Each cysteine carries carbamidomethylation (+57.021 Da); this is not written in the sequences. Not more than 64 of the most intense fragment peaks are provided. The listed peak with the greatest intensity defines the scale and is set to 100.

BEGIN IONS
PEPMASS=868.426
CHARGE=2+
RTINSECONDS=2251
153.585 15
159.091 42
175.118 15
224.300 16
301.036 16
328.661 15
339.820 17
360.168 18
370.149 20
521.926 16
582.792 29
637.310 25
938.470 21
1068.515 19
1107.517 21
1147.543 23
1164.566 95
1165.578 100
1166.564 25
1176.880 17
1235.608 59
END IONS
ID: GGSWLAPETSLHTSHR
Probability: 0.90
Alternative assignments: -
PTMs: none | Formula: C75H114N24O24 | Bond coverage: 5 of 15 | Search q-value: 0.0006 | From protein: Sulfatase-modifying factor enzyme-like domain-containing protein (NITMOv2_0132, A0A0K2G7I8) | Observed mass: 1734.837 Da | Order taken from the database: G1-L5, P7-E8, T9-L11, H12-H15
Annotated peaks: 159.091 -> immonium W, 175.118 -> y1, 370.149 -> b4-18, 582.792 -> y10^2, 637.310 -> y5, 938.470 -> y8, 1147.543 -> y10-17, 1164.566 -> y10, 1165.578 -> y10 iso1, 1235.608 -> y11

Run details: The sample under study is from Nitrospira moscoviensis. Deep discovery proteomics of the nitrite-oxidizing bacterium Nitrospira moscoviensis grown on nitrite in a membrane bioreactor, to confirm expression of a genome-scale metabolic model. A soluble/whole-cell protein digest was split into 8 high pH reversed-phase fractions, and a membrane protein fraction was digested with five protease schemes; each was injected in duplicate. Conditions of this sample: run type: fraction series; strain: M-1; genome: NZ_CP011801.1; material: cells; medium: NOB mineral salts medium with nitrite; setting: membrane bioreactor, steady state; extract: soluble protein fraction, high pH reversed-phase fractionated; fraction: high pH fraction 5. For digestion, trypsin was used. The instrument used was Q Exactive.